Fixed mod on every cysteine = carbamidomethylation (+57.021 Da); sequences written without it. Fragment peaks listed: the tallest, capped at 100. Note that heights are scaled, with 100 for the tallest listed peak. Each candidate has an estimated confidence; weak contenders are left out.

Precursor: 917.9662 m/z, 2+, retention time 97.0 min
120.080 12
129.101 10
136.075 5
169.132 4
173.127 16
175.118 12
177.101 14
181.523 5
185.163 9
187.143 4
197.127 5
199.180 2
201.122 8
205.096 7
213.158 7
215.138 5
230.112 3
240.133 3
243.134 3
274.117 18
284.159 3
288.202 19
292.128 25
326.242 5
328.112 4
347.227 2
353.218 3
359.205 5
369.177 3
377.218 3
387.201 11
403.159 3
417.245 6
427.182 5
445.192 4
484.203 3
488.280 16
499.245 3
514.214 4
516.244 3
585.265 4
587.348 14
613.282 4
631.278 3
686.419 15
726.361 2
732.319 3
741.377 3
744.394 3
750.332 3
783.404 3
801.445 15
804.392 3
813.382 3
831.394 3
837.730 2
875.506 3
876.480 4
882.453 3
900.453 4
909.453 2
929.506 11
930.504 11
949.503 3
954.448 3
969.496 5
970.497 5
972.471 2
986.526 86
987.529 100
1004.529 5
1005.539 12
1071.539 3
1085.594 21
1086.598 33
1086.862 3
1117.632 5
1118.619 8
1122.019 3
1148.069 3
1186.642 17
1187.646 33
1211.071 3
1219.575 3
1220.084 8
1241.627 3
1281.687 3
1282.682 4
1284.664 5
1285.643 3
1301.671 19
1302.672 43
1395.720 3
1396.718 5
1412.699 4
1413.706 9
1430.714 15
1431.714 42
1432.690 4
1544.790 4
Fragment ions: 120.080 [immonium F] | 173.127 [internal-SI-28] | 175.118 [y(1)] | 177.101 [a(2)] | 201.122 [internal-SI] | 205.096 [b(2)] | 215.138 [internal-IE-28] | 243.134 [internal-IE] | 274.117 [b(3)-18] | 288.202 [y(2)] | 292.128 [b(3)] | 387.201 [b(4)-18] | 417.245 [y(3)] | 445.192 [internal-SIED] | 488.280 [y(4)] | 516.244 [b(5)-18] | 587.348 [y(5)] | 631.278 [b(6)-18] | 686.419 [y(6)] | 732.319 [b(7)-18] | 750.332 [b(7)] | 801.445 [y(7)] | 831.394 [b(8)-18] | 909.453 [precursor-17^2] | 929.506 [y(8)] | 930.504 [y(8) 13C] | 969.496 [y(9)-17] | 970.497 [y(9)-17 13C] | 986.526 [y(9)] | 987.529 [y(9) 13C] | 1085.594 [y(10)] | 1186.642 [y(11)] | 1301.671 [y(12)] | 1412.699 [y(13)-18] | 1430.714 [y(13)]
Rank 1: GFSIEDTVGQDVVAELR, probability 0.99
Mods: none | Chemical formula: C79H127N21O29 | Precursor mass error: +3.8 ppm | Share of listed intensity explained: 57% | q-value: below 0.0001 | Protein's organism: Pisum sativum | Observed mass: 1833.918 Da

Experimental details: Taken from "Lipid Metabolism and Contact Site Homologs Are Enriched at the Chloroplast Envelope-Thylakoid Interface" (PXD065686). Origin (species): Lathyrus oleraceus. The enzyme used for digestion was trypsin. MS/MS acquired on Orbitrap Eclipse.